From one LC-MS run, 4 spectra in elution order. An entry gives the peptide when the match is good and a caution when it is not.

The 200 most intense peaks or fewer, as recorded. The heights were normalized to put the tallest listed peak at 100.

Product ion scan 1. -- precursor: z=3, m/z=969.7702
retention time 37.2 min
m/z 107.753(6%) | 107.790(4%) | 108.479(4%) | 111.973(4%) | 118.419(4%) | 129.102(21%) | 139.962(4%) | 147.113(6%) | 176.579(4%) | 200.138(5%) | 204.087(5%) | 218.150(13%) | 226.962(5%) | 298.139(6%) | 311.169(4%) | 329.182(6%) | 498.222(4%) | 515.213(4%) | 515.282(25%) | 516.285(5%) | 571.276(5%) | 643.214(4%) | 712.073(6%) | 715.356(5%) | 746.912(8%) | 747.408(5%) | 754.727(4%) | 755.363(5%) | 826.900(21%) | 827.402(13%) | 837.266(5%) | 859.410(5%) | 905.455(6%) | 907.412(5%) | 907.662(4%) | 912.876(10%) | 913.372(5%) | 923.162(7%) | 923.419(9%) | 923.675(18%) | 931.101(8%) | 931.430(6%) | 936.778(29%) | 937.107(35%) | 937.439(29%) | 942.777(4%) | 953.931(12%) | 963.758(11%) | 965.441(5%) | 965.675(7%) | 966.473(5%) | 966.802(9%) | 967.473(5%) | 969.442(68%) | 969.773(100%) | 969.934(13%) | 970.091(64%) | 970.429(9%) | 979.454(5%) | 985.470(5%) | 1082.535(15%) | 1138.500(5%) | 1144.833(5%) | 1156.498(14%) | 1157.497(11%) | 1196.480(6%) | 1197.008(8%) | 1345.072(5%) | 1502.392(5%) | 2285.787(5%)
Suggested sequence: no confident match

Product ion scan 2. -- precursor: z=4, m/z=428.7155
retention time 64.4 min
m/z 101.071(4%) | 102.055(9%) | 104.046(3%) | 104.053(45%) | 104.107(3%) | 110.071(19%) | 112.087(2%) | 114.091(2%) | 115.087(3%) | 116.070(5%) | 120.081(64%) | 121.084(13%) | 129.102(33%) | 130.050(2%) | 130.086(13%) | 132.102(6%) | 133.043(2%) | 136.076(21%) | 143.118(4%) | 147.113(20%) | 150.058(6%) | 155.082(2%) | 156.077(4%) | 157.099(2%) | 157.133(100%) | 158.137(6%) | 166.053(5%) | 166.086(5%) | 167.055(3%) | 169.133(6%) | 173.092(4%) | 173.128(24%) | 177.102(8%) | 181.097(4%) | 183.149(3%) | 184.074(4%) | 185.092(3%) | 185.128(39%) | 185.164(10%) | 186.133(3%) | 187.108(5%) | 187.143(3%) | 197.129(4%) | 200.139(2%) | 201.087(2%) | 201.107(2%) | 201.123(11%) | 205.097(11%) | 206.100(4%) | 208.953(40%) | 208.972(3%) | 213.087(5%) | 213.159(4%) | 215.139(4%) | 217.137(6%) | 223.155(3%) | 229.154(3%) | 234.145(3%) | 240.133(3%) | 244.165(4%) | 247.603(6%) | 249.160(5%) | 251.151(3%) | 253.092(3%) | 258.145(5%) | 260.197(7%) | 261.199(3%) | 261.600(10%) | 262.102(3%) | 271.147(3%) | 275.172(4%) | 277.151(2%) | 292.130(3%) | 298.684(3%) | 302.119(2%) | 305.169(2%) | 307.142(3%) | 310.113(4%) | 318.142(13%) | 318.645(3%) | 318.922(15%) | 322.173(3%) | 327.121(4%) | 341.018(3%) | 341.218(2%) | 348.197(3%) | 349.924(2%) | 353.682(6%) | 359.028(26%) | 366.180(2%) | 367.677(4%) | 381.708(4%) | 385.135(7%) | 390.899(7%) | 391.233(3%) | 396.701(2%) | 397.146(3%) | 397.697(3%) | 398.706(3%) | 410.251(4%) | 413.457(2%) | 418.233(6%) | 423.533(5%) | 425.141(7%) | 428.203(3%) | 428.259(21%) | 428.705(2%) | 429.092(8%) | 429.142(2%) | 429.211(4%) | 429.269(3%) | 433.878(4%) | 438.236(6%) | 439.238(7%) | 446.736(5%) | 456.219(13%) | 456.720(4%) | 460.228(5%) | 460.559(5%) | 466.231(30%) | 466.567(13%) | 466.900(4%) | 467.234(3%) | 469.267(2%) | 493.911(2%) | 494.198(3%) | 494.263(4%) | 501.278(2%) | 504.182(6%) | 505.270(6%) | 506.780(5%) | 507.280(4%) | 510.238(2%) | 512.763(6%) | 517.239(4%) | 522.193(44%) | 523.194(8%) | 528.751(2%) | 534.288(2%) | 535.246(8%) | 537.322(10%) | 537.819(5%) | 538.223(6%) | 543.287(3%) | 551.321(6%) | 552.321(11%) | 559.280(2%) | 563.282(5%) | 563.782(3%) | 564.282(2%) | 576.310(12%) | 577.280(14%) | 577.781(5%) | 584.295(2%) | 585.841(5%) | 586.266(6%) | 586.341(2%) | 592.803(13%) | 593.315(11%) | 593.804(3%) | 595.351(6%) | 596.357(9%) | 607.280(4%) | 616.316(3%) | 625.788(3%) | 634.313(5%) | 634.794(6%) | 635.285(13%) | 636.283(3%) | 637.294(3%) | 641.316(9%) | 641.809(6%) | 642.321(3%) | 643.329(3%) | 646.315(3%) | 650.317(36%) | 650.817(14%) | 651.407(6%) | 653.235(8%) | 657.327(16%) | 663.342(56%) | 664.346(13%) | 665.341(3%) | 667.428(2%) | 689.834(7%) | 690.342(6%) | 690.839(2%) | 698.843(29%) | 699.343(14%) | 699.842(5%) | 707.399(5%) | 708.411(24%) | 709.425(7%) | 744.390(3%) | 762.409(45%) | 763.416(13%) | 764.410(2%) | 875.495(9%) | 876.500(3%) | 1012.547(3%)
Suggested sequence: no peptide assigned

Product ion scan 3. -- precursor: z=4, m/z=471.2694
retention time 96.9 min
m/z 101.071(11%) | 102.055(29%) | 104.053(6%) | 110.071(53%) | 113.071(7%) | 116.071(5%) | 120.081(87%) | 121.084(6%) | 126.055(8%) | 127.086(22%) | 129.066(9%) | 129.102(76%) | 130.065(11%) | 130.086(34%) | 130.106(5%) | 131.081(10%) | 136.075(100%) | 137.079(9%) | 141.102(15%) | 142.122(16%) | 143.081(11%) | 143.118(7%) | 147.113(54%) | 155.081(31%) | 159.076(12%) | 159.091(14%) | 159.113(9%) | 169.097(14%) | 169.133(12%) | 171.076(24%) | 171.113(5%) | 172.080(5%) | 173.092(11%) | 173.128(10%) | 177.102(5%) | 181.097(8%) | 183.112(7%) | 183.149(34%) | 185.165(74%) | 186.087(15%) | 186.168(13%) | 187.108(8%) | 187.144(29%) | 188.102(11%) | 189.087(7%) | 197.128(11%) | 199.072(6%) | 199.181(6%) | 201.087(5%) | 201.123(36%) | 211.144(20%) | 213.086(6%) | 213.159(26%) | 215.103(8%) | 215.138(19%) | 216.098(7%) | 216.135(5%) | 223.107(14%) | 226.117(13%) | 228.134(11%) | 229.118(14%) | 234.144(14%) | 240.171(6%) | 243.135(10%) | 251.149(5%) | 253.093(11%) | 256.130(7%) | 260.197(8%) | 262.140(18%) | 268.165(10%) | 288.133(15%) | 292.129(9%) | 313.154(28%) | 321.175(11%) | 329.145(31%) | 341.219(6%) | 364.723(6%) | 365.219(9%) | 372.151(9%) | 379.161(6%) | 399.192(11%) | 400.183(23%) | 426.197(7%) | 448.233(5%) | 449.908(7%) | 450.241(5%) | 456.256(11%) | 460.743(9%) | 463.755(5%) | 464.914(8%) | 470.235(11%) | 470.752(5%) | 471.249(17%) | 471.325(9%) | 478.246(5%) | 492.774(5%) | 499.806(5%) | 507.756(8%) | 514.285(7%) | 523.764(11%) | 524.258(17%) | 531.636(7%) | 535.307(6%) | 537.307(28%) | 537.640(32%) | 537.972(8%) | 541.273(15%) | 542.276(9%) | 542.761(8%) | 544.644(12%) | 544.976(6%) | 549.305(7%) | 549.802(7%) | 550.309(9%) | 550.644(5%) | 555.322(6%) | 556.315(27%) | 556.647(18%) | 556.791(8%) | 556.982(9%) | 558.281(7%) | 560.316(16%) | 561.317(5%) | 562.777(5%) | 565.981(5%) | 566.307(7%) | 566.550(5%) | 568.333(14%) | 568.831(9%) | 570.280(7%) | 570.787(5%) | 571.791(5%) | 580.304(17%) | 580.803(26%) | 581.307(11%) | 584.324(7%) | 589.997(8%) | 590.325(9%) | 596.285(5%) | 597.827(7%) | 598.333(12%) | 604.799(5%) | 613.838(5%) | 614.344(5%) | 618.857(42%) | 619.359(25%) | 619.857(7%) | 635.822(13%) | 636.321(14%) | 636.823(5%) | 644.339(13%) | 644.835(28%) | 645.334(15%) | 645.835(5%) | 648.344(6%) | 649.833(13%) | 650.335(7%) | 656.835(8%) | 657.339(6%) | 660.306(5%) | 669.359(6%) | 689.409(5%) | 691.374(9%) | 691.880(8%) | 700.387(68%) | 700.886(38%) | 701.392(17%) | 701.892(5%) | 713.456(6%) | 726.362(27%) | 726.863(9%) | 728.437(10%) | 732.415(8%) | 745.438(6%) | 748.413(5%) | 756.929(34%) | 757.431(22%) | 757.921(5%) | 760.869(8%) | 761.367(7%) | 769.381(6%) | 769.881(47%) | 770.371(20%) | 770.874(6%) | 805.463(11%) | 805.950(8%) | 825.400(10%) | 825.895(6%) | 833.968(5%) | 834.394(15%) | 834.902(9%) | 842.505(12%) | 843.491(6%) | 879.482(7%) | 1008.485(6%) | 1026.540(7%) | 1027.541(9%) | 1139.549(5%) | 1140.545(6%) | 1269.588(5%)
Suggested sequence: no reliable match

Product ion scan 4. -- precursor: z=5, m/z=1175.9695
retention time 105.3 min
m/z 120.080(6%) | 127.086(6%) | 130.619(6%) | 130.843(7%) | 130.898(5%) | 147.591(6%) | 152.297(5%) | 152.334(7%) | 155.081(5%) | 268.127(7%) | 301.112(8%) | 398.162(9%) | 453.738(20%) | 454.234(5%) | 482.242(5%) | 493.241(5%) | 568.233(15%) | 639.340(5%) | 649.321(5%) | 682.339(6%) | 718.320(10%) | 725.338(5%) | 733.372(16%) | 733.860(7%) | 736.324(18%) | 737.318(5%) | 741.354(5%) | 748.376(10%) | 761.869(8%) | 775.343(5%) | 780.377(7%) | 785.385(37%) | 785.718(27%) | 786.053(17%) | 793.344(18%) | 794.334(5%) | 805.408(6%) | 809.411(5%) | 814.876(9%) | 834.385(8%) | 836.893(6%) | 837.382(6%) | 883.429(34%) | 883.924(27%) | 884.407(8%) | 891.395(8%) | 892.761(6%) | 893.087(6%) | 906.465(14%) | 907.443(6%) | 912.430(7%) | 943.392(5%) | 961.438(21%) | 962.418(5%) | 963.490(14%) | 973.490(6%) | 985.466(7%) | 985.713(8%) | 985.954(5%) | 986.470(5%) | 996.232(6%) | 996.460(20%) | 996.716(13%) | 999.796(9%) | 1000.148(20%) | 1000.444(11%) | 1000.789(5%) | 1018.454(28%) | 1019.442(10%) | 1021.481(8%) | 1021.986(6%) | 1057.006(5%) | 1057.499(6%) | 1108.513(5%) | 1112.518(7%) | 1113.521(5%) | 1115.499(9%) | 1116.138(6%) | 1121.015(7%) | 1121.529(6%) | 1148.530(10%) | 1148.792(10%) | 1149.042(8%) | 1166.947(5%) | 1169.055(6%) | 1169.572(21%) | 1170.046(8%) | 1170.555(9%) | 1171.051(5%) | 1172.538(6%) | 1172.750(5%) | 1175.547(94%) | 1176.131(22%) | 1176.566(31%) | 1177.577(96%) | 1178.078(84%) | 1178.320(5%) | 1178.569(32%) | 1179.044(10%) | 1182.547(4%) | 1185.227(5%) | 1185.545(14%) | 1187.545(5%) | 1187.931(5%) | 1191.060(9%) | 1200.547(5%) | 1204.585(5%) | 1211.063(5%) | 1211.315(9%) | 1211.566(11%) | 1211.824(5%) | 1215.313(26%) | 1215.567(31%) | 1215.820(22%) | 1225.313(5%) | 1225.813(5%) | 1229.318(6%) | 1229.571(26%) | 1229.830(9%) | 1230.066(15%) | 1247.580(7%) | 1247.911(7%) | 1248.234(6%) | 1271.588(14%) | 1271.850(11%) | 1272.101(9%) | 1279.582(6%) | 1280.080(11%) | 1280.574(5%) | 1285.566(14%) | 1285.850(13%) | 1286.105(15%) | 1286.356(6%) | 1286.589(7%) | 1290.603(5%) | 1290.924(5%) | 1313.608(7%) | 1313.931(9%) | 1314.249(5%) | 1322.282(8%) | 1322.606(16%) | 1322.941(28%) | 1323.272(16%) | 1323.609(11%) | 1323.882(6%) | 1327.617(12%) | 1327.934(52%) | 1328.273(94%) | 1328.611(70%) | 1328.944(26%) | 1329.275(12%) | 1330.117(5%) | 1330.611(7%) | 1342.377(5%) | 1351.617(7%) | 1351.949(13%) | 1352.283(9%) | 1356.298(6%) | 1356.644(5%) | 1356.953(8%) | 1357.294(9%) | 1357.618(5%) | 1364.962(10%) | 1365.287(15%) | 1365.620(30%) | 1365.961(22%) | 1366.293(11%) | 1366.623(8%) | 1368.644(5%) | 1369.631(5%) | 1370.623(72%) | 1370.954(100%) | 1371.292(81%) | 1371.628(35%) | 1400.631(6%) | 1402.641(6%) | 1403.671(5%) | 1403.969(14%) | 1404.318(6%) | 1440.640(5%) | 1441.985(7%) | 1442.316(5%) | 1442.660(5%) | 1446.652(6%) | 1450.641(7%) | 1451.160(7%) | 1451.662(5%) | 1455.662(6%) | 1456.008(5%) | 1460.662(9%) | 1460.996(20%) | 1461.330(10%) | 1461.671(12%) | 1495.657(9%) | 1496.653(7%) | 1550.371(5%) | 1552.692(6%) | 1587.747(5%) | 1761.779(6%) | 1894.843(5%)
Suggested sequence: no reliable match

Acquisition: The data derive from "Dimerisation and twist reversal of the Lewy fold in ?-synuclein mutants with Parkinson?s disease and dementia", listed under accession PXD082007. This sample is of Homo sapiens origin. Conditions of this sample: material: brain; extract: sarkosyl-insoluble fraction; method: label-free LC-MS/MS, Q Exactive Plus. The protein sample was treated with trypsin for digestion. Fragmentation method: HCD.